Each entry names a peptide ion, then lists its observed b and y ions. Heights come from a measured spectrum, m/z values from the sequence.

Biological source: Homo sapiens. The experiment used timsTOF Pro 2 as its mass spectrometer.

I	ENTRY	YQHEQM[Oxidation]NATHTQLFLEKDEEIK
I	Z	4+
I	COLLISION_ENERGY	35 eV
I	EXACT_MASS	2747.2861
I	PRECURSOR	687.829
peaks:
260.197|0.58 [y2]
429.188|0.46 [b3]
558.231|0.44 [b4]
560.230|0.99 [b9++]
575.803|0.71 [y9++]
628.759|0.88 [b10++]
633.309|0.58 [y5]
679.283|0.56 [b11++]
743.312|0.91 [b12++]
815.428|1.00 [y13++]
865.952|0.32 [y14++]
873.389|0.91 [b14++]
890.447|0.79 [y7]
1003.531|0.61 [y8]

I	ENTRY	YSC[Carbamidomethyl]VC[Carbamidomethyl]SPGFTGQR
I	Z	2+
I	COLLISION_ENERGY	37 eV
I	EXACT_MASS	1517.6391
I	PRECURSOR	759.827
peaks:
303.178|0.11 [y2]
360.199|0.17 [y3]
411.133|0.40 [b3]
461.247|0.31 [y4]
510.202|0.28 [b4]
608.315|0.09 [y5]
665.337|0.12 [y6]
670.232|0.25 [b5]
757.264|0.22 [b6]
762.389|1.00 [y7]
849.421|0.48 [y8]
854.317|0.08 [b7]
911.339|0.07 [b8]
1009.452|0.58 [y9]
1058.407|0.12 [b9]
1108.520|0.19 [y10]
1159.455|0.05 [b10]
1268.551|0.11 [y11]
1355.583|0.06 [y12]

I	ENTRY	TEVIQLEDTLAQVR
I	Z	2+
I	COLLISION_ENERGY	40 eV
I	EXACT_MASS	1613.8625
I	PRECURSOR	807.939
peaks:
231.098|0.85 [b2]
330.166|0.44 [b3]
402.246|0.39 [y3]
443.250|0.48 [b4]
473.283|0.46 [y4]
571.309|0.49 [b5]
586.367|0.52 [y5]
684.393|0.32 [b6]
687.415|1.00 [y6]
802.442|0.22 [y7]
813.435|0.03 [b7]
928.462|0.41 [b8]
931.484|0.36 [y8]
1044.568|0.72 [y9]
1172.627|0.34 [y10]
1285.711|0.17 [y11]
1341.690|0.26 [b12]

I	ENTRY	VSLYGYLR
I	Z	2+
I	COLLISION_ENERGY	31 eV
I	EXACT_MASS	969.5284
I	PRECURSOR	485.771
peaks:
451.266|0.28 [y3]
508.288|0.78 [y4]
671.351|1.00 [y5]
784.435|0.59 [y6]
871.467|0.42 [y7]

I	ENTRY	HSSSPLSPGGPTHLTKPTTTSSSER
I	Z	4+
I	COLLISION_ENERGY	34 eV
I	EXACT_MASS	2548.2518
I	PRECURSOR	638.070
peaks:
225.098|0.45 [b2]
304.162|0.64 [y2]
348.669|1.00 [b7++]
399.162|0.58 [b4]
478.226|0.53 [y4]
483.230|0.95 [y9++]
496.215|0.71 [b5]
547.278|0.84 [y10++]
565.258|0.55 [y5]
609.299|0.88 [b6]
621.797|0.72 [b13++]
654.344|0.51 [y12++]
666.305|0.50 [y6]
678.339|0.83 [b14++]
696.331|0.43 [b7]
722.873|0.71 [y13++]
728.863|0.69 [b15++]
767.353|0.48 [y7]
793.384|0.41 [b8]
850.434|0.70 [y16++]
868.401|0.77 [y8]
878.945|0.80 [y17++]
907.427|0.35 [b10]
927.471|0.83 [y18++]
965.453|0.45 [y9]
970.987|0.54 [y19++]
1076.056|0.53 [y21++]
1194.596|0.13 [y11]
1307.680|0.22 [y12]

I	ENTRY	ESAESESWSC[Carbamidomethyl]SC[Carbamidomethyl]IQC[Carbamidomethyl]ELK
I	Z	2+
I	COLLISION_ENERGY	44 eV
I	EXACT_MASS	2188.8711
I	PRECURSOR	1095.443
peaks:
389.239|0.71 [y3]
417.162|0.48 [b4]
549.270|0.40 [y4]
633.236|0.48 [b6]
677.329|0.79 [y5]
720.268|1.00 [b7]
790.413|0.40 [y6]
906.348|0.20 [b8]
1037.475|0.36 [y8]
1197.506|0.33 [y9]
1284.538|0.22 [y10]

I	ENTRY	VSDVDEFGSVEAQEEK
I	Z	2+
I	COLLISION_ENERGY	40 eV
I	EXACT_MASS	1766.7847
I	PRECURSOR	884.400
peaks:
302.135|0.79 [b3]
401.203|0.51 [b4]
405.198|0.62 [y3]
516.230|0.67 [b5]
533.257|0.63 [y4]
604.294|0.51 [y5]
645.273|0.92 [b6]
733.336|0.46 [y6]
792.341|1.00 [b7]
832.405|0.45 [y7]
849.362|0.54 [b8]
919.437|0.50 [y8]
936.395|0.63 [b9]
976.458|0.55 [y9]
1035.463|0.29 [b10]
1123.527|0.33 [y10]
1164.505|0.30 [b11]
1235.543|0.27 [b12]
1252.569|0.53 [y11]
1367.596|0.51 [y12]
1466.665|0.10 [y13]

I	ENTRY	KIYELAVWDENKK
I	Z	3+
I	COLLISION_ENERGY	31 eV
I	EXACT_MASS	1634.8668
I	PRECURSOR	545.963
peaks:
275.208|0.34 [y2]
389.251|0.05 [y3]
405.250|0.18 [b3]
410.203|0.35 [y6++]
459.738|0.19 [y7++]
502.284|0.02 [b8++]
518.293|0.21 [y4]
534.292|0.23 [b4]
551.798|0.09 [y9++]
616.320|0.24 [y10++]
624.319|0.11 [b10++]
633.320|0.66 [y5]
647.376|0.62 [b5]
697.851|0.19 [y11++]
718.413|0.90 [b6]
754.393|0.21 [y12++]
817.482|0.15 [b7]
819.400|1.00 [y6]
918.468|0.12 [y7]
989.505|0.14 [y8]
1102.589|0.16 [y9]
1118.588|0.11 [b9]
1231.632|0.17 [y10]

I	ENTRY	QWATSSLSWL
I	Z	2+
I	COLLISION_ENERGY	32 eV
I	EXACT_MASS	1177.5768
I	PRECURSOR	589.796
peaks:
315.145|0.42 [b2]
318.181|0.47 [y2]
405.213|0.92 [y3]
518.297|0.34 [y4]
574.262|0.61 [b5]
605.329|1.00 [y5]
661.294|0.50 [b6]
774.378|0.44 [b7]
861.410|0.63 [b8]
1047.489|0.50 [b9]

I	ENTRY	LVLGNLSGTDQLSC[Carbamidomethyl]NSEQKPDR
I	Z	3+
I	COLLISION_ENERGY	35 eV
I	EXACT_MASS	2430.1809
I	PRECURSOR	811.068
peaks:
213.160|0.42 [b2]
326.244|0.53 [b3]
387.199|1.00 [y3]
430.217|0.91 [y7++]
497.308|0.48 [b5]
515.294|0.18 [y4]
610.392|0.46 [b6]
643.352|0.64 [y5]
697.424|0.44 [b7]
772.395|0.40 [y6]
839.378|0.63 [y14++]
855.493|0.53 [b9]
867.889|0.69 [y15++]
911.405|0.99 [y16++]
967.947|0.71 [y17++]
970.520|0.76 [b10]
973.470|0.43 [y8]
1024.969|0.51 [y18++]
1053.479|0.56 [y19++]
1071.528|0.21 [b20++]
1110.021|0.28 [y20++]
1133.500|0.31 [y9]
1220.532|0.50 [y10]

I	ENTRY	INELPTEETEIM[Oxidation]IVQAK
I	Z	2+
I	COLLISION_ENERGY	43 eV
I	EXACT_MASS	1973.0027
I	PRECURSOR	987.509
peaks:
357.177|0.46 [b3]
445.277|0.83 [y4]
470.261|1.00 [b4]
558.361|0.99 [y5]
567.314|0.63 [b5]
668.361|0.85 [b6]
705.396|0.67 [y6]
926.447|0.88 [b8]
1027.494|0.94 [b9]

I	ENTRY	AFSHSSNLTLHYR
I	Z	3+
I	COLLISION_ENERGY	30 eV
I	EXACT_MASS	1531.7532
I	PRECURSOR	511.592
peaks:
238.124|0.87 [y3++]
443.204|1.00 [b4]
475.241|0.65 [y3]
530.236|0.93 [b5]
588.325|0.37 [y4]
614.315|0.74 [y10++]
679.828|0.68 [b12++]
689.373|0.37 [y5]
731.311|0.36 [b7]
731.365|0.55 [y12++]
802.457|0.44 [y6]
1090.564|0.44 [y9]

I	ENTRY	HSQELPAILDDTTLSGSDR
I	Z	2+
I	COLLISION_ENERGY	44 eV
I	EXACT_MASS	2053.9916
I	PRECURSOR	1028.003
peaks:
482.199|1.00 [b4]
521.231|0.24 [y5]
595.283|0.47 [b5]
836.411|0.44 [y8]
876.457|0.37 [b8]
951.438|0.44 [y9]
1219.595|0.37 [b11]

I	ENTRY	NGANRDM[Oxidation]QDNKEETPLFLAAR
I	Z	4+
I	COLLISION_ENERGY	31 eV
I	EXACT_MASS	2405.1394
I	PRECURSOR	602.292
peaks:
317.193|0.47 [y3]
430.277|0.75 [y4]
577.346|0.65 [y5]
690.430|0.69 [y6]
787.482|0.53 [y7]
810.339|1.00 [b14++]
915.408|0.17 [b16++]